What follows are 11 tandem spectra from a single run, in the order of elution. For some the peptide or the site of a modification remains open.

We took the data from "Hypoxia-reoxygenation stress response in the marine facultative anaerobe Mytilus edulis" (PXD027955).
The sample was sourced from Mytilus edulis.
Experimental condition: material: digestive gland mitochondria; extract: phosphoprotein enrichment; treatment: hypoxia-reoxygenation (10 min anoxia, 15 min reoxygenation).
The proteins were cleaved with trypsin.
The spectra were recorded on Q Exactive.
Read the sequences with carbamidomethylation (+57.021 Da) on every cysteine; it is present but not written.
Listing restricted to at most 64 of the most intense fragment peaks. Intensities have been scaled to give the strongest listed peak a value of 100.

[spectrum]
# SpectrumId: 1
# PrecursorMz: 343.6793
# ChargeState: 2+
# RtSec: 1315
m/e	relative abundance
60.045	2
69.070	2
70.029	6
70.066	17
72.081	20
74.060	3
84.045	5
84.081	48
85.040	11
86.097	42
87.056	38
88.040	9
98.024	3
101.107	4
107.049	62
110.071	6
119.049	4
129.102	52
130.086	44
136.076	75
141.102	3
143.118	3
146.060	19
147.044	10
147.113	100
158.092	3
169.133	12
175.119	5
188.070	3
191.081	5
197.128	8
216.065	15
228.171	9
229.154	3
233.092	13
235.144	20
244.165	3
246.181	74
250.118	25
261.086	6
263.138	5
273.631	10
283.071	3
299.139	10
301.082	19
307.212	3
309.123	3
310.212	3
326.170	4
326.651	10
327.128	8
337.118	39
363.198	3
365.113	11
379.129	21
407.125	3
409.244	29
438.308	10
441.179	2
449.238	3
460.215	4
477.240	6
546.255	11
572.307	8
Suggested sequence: no confident match

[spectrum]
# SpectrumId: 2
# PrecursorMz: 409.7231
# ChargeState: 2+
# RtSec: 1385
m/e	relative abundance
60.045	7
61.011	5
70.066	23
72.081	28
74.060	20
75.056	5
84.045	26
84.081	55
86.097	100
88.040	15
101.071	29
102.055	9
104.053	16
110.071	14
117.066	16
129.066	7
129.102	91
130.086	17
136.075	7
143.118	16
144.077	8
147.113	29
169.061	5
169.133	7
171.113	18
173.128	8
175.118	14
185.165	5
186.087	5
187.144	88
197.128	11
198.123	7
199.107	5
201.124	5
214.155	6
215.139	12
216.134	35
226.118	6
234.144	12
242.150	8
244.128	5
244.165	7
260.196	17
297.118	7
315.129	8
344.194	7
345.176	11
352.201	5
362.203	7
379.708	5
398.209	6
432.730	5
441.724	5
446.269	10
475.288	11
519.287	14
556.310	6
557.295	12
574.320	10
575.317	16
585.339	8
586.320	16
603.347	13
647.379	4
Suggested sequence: QSQLQSK
Estimated confidence: probable
Next best: nothing close
Fragment matches: [(147.113, "y1+"), (234.144, "y2+"), (362.203, "y3+"), (475.288, "y4+"), (603.347, "y5+"), (129.102, "y1-H2O+"), (130.086, "y1-NH3+"), (216.134, "y2-H2O+"), (344.194, "y3-H2O+"), (345.176, "y3-NH3+"), (585.339, "y5-H2O+"), (586.320, "y5-NH3+"), (101.071, "a1+"), (60.045, "Imm-S"), (84.045, "Imm-Q-NH3"), (84.081, "Imm-K-NH3"), (86.097, "Imm-L/I")]

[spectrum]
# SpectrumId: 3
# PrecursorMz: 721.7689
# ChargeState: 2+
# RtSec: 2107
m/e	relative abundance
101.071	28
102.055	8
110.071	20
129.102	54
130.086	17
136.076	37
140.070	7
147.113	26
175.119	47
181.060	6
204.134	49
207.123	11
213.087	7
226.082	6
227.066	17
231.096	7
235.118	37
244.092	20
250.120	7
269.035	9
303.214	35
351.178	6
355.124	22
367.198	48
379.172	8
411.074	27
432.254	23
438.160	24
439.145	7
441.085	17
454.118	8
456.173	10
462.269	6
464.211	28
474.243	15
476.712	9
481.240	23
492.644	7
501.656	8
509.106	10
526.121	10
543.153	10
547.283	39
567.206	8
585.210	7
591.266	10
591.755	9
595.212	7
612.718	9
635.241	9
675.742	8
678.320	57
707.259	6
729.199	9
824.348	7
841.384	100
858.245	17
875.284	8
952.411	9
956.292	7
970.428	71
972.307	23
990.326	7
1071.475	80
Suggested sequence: none found
Seems to contain ions of: EDQTEYMDEKR, charge 2, m/z 722.31; its peaks: y1+ 175.119, y2+ 303.214, y3+ 432.254, y4+ 547.283, y5+ 678.320, y6+ 841.384, y7+ 970.428, y8+ 1071.475

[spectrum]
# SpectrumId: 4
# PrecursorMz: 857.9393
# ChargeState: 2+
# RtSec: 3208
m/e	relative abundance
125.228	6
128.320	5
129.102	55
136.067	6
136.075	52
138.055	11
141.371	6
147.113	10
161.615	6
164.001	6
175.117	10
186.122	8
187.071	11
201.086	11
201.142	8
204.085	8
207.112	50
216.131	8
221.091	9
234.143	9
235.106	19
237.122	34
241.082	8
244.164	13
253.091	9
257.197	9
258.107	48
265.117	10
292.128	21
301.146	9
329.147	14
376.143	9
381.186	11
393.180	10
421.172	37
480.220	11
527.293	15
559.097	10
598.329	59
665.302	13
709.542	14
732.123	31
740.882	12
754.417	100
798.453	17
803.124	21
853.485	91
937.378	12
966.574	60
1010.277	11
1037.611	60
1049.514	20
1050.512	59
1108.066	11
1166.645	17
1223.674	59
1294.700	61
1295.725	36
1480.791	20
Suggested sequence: AYGEAGEAIVGVAHDKK
Estimated confidence: confident
Next best: nothing close
Fragment matches: [(147.113, "y1+"), (527.293, "y4+"), (598.329, "y5+"), (754.417, "y7+"), (853.485, "y8+"), (966.574, "y9+"), (1037.611, "y10+"), (1166.645, "y11+"), (1223.674, "y12+"), (1294.700, "y13+"), (1480.791, "y15+"), (740.882, "y15++"), (235.106, "b2+"), (292.128, "b3+"), (421.172, "b4+"), (129.102, "y1-H2O+"), (257.197, "y2-H2O+"), (207.112, "a2+"), (187.071, "int(GE)"), (201.086, "int(EA)"), (221.091, "int(YG)"), (253.091, "int(HD)"), (258.107, "int(GEA)"), (329.147, "int(AGEA)"), (381.186, "int(HDK)"), (136.075, "Imm-Y")]

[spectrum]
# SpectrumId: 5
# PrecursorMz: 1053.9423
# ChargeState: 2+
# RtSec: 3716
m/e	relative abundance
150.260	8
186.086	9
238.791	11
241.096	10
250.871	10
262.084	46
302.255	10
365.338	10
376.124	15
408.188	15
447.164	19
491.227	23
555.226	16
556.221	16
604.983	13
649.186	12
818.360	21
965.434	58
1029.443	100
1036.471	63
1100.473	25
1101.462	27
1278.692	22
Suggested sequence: not identified

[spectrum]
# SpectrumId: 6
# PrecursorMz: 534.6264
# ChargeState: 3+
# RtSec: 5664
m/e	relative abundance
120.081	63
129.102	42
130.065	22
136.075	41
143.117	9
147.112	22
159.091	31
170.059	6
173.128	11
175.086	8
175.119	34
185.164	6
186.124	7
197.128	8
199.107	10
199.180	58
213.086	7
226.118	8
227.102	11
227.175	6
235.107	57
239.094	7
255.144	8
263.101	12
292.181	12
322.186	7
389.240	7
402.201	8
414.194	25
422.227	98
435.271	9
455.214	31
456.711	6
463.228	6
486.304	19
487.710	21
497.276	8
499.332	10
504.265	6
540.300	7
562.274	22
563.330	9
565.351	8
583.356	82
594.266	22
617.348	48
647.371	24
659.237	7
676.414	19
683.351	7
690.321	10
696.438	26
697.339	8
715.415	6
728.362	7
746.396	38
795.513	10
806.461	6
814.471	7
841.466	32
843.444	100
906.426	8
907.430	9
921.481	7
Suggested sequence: DFETADKVLPTIPR
Estimated confidence: likely
Next best: nothing close
Fragment matches: [(175.119, "y1+"), (486.304, "y4+"), (583.356, "y5+"), (292.181, "y5++"), (696.438, "y6+"), (795.513, "y7+"), (263.101, "b2+"), (906.426, "b8+"), (255.144, "y2-NH3+"), (565.351, "y5-H2O+"), (235.107, "a2+"), (120.081, "Imm-F"), (907.430, "b8+ 13C")]
Likely interfering peptide: LLPELDLEK, charge 2, m/z 535.31; its peaks: y1+ 147.112, b2+ 227.175, y3+ 389.240, y4+ 504.265, y5+ 617.348, y6+ 746.396, y7+ 843.444

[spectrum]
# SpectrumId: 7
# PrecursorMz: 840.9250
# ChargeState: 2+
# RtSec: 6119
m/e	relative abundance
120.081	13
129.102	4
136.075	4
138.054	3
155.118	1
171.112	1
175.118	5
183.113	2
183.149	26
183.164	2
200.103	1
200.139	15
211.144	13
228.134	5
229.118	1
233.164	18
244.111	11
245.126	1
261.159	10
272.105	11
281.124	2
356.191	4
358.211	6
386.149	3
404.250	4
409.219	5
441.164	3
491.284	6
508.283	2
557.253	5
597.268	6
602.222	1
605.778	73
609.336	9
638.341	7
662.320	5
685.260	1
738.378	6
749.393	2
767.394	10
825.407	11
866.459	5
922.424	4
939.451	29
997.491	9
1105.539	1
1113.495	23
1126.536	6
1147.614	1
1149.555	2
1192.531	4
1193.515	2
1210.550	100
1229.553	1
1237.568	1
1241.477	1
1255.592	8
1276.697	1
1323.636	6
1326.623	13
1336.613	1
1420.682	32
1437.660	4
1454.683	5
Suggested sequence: not identified
Seems to contain ions of: NIQAEEMVEFSSGLK, charge 2, m/z 841.41; its peaks: b2+ 228.134, b3+ 356.191, y4+ 404.250, y5+ 491.284, y7+ 767.394, y8+ 866.459, y11+ 1255.592, y12+ 1326.623, y13+ 1454.683

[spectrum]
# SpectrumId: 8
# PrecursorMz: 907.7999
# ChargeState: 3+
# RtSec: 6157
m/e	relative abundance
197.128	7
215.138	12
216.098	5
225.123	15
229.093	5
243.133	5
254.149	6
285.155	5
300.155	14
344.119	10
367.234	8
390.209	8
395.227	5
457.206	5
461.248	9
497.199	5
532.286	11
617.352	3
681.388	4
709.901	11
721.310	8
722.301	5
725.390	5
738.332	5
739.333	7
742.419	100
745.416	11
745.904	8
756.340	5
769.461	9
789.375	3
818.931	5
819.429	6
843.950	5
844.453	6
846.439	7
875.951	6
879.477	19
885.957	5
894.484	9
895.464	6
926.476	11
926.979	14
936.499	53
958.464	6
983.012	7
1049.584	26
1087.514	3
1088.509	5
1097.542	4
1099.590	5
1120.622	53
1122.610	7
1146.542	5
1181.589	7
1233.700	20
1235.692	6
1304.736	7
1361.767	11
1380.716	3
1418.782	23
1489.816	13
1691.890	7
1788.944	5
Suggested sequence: unidentified

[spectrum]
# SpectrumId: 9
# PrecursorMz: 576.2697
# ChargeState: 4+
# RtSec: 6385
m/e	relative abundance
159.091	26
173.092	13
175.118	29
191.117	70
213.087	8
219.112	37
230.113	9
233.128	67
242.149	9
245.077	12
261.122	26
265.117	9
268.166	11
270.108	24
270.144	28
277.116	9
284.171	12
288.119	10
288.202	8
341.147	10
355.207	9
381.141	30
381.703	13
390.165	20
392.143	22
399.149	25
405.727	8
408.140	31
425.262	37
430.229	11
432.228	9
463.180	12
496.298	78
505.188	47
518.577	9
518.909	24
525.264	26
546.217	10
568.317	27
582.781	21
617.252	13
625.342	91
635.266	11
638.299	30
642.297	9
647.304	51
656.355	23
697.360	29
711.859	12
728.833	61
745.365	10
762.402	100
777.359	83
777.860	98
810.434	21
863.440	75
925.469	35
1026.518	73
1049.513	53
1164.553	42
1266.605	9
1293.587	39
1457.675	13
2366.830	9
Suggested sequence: no reliable match
Seems to contain ions of: AFEDATLPYEDWTHEAHLR, charge 4, m/z 576.02; its peaks: y1+ 175.118, b2+ 219.112, y2+ 288.202, y3+ 425.262, b4+ 463.180, y4+ 496.298, y5+ 625.342, b6+ 635.266, y6+ 762.402, y9+ 1164.553

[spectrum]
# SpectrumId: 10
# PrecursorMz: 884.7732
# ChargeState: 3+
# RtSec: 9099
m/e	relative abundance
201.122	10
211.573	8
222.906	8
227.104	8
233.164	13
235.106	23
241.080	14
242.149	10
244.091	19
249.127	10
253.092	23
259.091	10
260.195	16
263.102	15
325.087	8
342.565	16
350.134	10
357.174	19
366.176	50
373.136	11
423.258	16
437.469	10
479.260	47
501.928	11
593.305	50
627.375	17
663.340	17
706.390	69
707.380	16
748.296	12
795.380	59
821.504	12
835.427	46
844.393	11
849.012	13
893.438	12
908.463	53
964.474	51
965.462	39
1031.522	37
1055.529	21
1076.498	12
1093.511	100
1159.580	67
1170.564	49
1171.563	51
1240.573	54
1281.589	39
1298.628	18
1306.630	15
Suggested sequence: no reliable match

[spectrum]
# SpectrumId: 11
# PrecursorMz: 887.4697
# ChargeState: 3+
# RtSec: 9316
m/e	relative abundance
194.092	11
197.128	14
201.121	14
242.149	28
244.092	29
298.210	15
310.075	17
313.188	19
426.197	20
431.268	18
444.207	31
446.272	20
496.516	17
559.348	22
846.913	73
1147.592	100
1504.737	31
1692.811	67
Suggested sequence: no reliable match